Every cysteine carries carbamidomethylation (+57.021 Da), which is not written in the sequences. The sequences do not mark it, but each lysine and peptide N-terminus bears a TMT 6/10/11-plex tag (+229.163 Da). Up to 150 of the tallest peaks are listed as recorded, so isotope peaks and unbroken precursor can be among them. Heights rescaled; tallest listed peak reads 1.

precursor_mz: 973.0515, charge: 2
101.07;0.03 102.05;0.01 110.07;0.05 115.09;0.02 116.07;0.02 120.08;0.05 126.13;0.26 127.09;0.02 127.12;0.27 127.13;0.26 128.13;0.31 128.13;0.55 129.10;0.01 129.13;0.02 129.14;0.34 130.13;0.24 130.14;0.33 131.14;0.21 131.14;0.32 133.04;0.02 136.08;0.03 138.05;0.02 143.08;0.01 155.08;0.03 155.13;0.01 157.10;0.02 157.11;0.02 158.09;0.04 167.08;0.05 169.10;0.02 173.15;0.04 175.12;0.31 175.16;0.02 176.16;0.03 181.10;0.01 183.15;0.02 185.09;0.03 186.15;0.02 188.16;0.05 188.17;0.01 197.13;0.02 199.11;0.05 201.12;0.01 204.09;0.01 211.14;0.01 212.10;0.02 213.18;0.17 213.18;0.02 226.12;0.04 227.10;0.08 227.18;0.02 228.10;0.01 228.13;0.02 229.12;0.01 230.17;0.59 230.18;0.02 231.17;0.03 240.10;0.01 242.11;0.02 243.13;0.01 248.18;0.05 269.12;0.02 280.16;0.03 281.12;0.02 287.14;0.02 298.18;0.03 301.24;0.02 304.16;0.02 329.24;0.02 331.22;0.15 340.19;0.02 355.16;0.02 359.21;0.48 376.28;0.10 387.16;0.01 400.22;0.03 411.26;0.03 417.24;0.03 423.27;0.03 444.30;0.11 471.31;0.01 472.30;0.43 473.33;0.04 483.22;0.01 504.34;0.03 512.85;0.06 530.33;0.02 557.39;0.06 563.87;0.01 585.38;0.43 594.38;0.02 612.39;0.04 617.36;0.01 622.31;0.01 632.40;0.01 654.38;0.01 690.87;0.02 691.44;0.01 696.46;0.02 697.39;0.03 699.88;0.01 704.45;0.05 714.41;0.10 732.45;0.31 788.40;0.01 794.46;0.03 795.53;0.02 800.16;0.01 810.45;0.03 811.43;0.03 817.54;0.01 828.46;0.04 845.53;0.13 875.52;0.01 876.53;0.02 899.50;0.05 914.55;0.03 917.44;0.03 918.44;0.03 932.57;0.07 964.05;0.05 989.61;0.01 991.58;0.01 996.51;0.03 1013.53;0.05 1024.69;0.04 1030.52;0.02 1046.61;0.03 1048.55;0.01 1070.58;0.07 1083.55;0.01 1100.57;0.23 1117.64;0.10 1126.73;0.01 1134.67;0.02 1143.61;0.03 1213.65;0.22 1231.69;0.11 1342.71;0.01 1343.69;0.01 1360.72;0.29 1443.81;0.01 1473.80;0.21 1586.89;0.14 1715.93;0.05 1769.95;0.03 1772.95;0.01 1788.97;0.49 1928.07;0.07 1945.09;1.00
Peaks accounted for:
- 1945.09: precursor
- 230.17: cleaved tag
- 128.13: reporter
- 359.21: b1
- 472.30: b2
- 585.38: b3
- 129.14: reporter
- 130.14: reporter
- 131.14: reporter
- 128.13: reporter
- 732.45: b4
- 175.12: y1
- 1360.72: y12
- 127.12: reporter
- 127.13: reporter
- 126.13: reporter
- 130.13: reporter
- 1100.57: y10
- 1213.65: y11
- 1473.80: y13
- 131.14: reporter
- 331.22: a1
- 1586.89: y14
- 845.53: b5
- 444.30: a2
- 1231.69: b9
- 1117.64: b8
- 714.41: y6
- 932.57: b6
- 557.39: a3
- 899.50: y8
- 120.08: Imm-F
- 167.08: internal PS-H2O
- 1013.53: y9
- 704.45: a4
- 964.05: precursor-H2O 2+
- 828.46: y7
- 158.09: y1-NH3
- 914.55: b6-H2O
- 697.39: y6-NH3
- 996.51: y9-NH3
- 1046.61: b7
- 231.17: cleaved tag isotope
- 280.16: internal PSL-H2O
- 810.45: y7-H2O
- 298.18: internal PSL
- 417.24: y3
- 185.09: internal PS
- 400.22: y3-NH3
- 811.43: y7-NH3
- 411.26: internal PSLL
- 129.13: reporter
- 304.16: y2
- 212.10: internal NP
- 157.10: internal PS-CO
- 287.14: y2-NH3
- 227.18: internal LL
- 157.11: y1-H2O
- 530.33: y4
- 617.36: y5
- 243.13: internal LE
- 387.16: internal SNAN
- 201.12: internal LS
- 102.05: Imm-E
- 1083.55: y10-NH3
- 817.54: a5
- 1343.69: y12-NH3
- 1342.71: y12-H2O
Top hit: ELLFLSNANPSLLER (0.99)
Formula: C85[13C]4H146N21[15N]O26; Error: +0.1 ppm; Intensity explained: 78%; Backbone bonds with an ion: 14 of 14; Source protein: Small ribosomal subunit protein mS29 (DAP3, P51398); Position in protein: 379-393; Organism: Homo sapiens; Measured neutral mass: 1944.088 Da; Residues the ladder does not order: none

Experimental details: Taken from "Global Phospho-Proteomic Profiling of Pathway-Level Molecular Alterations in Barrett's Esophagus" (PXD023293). Organism of origin: Homo sapiens. Experimental condition: material: esophageal biopsy; multiplexed: Barrett's esophagus, paired adjacent normal and non-Barrett's control biopsies. Proteins were cut into peptides with trypsin. The experiment used Q Exactive HF-X as its mass spectrometer. The peak lists were processed by MaxQuant, which moves fragments of known charge to their 1+ m/z.